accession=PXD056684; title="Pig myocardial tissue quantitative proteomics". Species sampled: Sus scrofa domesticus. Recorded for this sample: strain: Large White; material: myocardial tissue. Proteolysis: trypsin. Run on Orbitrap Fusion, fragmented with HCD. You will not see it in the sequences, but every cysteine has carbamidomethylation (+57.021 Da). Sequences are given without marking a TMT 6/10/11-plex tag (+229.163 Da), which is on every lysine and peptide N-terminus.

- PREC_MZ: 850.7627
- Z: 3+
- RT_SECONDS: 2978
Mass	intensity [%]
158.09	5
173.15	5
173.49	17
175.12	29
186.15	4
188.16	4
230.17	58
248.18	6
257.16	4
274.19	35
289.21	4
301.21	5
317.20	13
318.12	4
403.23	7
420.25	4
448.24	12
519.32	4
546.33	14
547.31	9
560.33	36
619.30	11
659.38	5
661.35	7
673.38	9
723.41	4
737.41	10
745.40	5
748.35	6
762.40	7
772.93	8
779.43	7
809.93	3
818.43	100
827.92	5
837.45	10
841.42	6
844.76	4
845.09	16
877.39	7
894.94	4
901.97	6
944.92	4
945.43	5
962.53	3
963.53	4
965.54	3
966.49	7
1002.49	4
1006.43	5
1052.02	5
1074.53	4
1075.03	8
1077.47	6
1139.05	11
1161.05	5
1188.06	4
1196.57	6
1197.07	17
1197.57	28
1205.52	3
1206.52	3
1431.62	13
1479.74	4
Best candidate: SMVNTKPEQAEEESEEVR (99%)
Modified residues: only the fixed ones
Calculated monoisotopic mass: 2549.2685 Da
Share of listed intensity explained: 59%
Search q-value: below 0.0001
Taxon: Sus scrofa
Observed mass: 2549.266 Da
Stretches of unproven order: P7-E8, S14-E15
Explained peaks: y(1) at 175.12, y(2) at 274.19, y(3) at 403.23, y(5) at 619.30, y(6) at 748.35, y(7) at 877.39, y(8) at 1006.43, y(9) at 1077.47, y(10) at 1205.52, y(12) at 1431.62, y(13)^2+ at 894.94, y(15)^2+ at 1002.49, y(16)^2+ at 1052.02, b(1) at 317.20, b(2) at 448.24, b(3) at 547.31, b(4) at 661.35, b(5) at 762.40, b(6)^2+ at 560.33, b(8)^2+ at 673.38, b(9)^2+ at 737.41, b(10)^2+ at 772.93, b(11)^2+ at 837.45, b(12)^2+ at 901.97, b(13)^2+ at 966.49, b(15)^2+ at 1074.53, b(16)^2+ at 1139.05, y(1)-17 at 158.09, y(2)-17 at 257.16, a(1) at 289.21, a(2) at 420.25, a(3) at 519.32, prec-18^3+ at 844.76, prec-17^3+ at 845.09, intact tag at 230.17, b(15)^2+ M+1 at 1075.03, y(10) M+1 at 1206.52